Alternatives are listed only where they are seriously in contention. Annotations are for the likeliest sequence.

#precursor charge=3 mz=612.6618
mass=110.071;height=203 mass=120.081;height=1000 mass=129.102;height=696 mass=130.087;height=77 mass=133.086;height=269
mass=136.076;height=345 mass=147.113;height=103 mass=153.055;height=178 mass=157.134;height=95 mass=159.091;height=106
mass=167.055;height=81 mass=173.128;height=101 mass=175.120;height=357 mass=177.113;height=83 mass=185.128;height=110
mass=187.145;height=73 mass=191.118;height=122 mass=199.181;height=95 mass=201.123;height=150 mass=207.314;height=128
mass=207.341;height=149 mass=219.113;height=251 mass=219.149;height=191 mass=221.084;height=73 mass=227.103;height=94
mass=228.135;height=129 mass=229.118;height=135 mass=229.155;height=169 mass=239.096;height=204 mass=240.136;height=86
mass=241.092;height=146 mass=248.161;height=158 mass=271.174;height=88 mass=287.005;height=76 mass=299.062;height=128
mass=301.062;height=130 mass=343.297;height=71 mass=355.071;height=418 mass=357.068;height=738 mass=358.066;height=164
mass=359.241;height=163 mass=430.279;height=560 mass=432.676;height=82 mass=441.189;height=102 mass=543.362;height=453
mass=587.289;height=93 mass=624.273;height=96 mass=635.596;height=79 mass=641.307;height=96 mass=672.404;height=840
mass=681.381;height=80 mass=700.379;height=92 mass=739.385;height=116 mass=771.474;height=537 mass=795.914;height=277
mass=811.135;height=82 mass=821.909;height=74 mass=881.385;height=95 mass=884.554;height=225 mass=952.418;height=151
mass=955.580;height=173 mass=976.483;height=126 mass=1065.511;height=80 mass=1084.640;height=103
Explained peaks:
y_1+ +R: 175.120
y_3+ +AL: 359.241
y_4+ +A: 430.279
y_5+ +L: 543.362
y_6+ +E: 672.404
y_7+ +V: 771.474
y_8+ +L: 884.554
y_10+ +EA: 1084.640
b_2+ +FA: 219.113
b_6+: 624.273
b_8+ +QE: 881.385
b_9+ +A: 952.418
b_10+ +L: 1065.511
y_2-NH3+: 271.174
a_2+: 191.118
int. AL-CO: 157.134
int. AL: 185.128
int. VE-CO: 201.123
int. VE: 229.118
immonium F: 120.081
immonium Y: 136.076
Putative peptide: FAAGNYQEALVELAALR
Estimated probability: 99%
Elemental formula: C83H130N22O25
Calculated monoisotopic mass: 1834.9577 Da
Precursor error: +3.2 ppm
Cleavages seen: 11 of 16
Neutral mass: 1834.964 Da

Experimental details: The enzyme used for digestion was trypsin. Fragmentation was carried out by HCD, with Q Exactive as the instrument.